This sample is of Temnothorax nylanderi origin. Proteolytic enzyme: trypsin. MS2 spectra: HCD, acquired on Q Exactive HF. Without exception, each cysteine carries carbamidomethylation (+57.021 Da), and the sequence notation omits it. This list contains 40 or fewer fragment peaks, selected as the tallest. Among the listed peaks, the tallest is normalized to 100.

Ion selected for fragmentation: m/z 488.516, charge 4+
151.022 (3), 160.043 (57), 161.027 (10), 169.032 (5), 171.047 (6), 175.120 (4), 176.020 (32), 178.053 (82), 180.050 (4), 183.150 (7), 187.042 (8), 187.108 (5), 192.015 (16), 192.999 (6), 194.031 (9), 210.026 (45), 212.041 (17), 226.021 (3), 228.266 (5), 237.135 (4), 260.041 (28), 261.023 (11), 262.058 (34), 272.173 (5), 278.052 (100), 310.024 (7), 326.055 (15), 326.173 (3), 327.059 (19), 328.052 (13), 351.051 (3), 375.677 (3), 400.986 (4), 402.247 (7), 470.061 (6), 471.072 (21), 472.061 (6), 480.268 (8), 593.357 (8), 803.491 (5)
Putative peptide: VHKEEEPLDAPLLAHPR
Estimated probability: 90%
Matched intensity: 7% | Cleavages seen: 6 of 16 | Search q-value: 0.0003 | Measured neutral mass: 1950.035 Da
Labelled peaks:
* 175.120 = y1
* 237.135 = b2
* 272.173 = y2
* 402.247 = y7++
* 480.268 = y4
* 593.357 = y5
* 803.491 = y7